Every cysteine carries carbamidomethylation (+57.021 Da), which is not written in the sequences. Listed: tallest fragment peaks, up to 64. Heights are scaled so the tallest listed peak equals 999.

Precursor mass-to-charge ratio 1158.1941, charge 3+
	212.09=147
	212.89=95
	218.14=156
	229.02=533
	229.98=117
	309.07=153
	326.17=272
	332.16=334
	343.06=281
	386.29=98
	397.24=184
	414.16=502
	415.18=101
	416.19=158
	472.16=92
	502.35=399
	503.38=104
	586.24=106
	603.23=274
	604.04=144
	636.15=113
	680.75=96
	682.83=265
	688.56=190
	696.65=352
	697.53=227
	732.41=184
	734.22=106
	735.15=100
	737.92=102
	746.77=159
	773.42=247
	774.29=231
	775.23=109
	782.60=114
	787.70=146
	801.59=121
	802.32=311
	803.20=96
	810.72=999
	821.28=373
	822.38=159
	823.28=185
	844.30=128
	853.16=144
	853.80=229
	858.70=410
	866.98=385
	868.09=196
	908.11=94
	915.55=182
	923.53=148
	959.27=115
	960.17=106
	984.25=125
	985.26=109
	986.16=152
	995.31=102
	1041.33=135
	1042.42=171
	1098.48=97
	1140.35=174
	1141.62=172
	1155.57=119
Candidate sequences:
1. NNNAMDDQGHGTHVAGIIAAQSDNGYSMTGLNAK (0.98)
Mods: none; Formula: C141H222N46O53S2; Calculated monoisotopic mass: 3471.5532 Da; Mass error: +2.1 ppm; Explained intensity: 48%; Bond coverage: 16 of 33; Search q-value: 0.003; From protein: Cell wall-associated protease (wprA, P54423); Protein positions: 488-521; Species: Bacillus subtilis; Precursor neutral mass: 3471.560 Da
Annotation:
- 212.09: b2-NH3+
- 218.14: y2+
- 229.02: b2+
- 332.16: y3+
- 343.06: b3+
- 414.16: b4+
- 415.18: b4+ 13C
- 502.35: y5+
- 503.38: y5+ 13C
- 586.24: y6-NH3+
- 603.23: y6+
- 604.04: y6+ 13C
- 696.65: b13++
- 734.22: y7+
- 810.72: b16++
- 821.28: y8+
- 822.38: y8+ 13C
- 866.98: b17++
- 923.53: b18++
- 959.27: b19++
- 984.25: y9+
- 1041.33: y10+ or y21++
- 1155.57: y11+

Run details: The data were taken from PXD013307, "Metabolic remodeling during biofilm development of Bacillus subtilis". Source species: Bacillus subtilis subsp. subtilis NCIB 3610 = ATCC 6051 = DSM 10. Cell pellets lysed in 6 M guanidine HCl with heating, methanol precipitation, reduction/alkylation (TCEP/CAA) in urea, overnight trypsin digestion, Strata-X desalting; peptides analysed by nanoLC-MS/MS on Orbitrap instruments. Experimental condition: strain: NCIB 3610; material: pellicle biofilm cells; time: 32 h. The proteins underwent trypsin digestion. The technique used to fragment the peptides was HCD. Fragment tolerance: 0.5 m/z.